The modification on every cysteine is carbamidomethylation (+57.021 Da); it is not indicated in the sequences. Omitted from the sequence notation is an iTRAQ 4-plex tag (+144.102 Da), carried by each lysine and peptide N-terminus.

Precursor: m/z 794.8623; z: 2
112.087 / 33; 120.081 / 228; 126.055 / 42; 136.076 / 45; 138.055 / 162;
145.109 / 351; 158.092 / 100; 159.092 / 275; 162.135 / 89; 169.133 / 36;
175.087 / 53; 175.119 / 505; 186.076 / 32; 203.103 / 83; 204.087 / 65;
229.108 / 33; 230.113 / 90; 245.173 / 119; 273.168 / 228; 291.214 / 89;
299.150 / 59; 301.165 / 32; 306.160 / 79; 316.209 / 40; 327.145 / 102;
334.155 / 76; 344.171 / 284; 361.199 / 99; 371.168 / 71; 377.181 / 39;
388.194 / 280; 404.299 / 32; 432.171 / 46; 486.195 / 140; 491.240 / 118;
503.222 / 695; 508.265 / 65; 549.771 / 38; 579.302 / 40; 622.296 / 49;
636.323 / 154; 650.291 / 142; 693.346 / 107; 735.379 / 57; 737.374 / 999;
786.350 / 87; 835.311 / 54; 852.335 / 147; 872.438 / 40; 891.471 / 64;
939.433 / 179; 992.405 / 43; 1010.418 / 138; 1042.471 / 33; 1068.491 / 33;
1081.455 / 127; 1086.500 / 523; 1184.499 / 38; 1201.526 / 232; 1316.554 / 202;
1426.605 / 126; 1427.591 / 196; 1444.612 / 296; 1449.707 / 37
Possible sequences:
1. QDDFSDTGAFWR	0.99
Chemical formula: C68[13C]3H97N18[15N]O23 | Error: +1.6 ppm | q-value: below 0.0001 | Source protein: Angiotensin-converting enzyme (Ace, P09470) | Location: 222-233 | Neutral mass: 1587.710 Da | Order not shown by the fragments: S5-D6
Fragment ions: 175.119 [y1] | 361.199 [y2] | 508.265 [y3] | 579.302 [y4] | 636.323 [y5] | 737.374 [y6] | 939.433 [y8] | 1086.500 [y9] | 1201.526 [y10] | 1316.554 [y11] | 273.168 [b1] | 388.194 [b2] | 503.222 [b3] | 650.291 [b4] | 1010.418 [b8] | 1081.455 [b9] | 158.092 [y1-17] | 344.171 [y2-17] | 491.240 [y3-17] | 1068.491 [y9-18] | 1184.499 [y10-17] | 371.168 [b2-17] | 486.195 [b3-17] | 992.405 [b8-18] | 245.173 [a1] | 622.296 [a4] | 786.350 [precursor-17^2] | 230.113 [internal TGA] | 306.160 [internal FW-28] | 334.155 [internal FW] | 377.181 [internal TGAF] | 112.087 [imm R-17] | 120.081 [imm F] | 159.092 [imm W] | 145.109 [intact tag]

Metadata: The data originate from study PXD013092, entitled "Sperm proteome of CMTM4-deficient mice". In terms of species, the sample is from Mus musculus. Sample details: material: sperm; itraq mix: Cmtm4 knockout and wild type. Cleaved with trypsin. Mass spectrometer used: Q Exactive.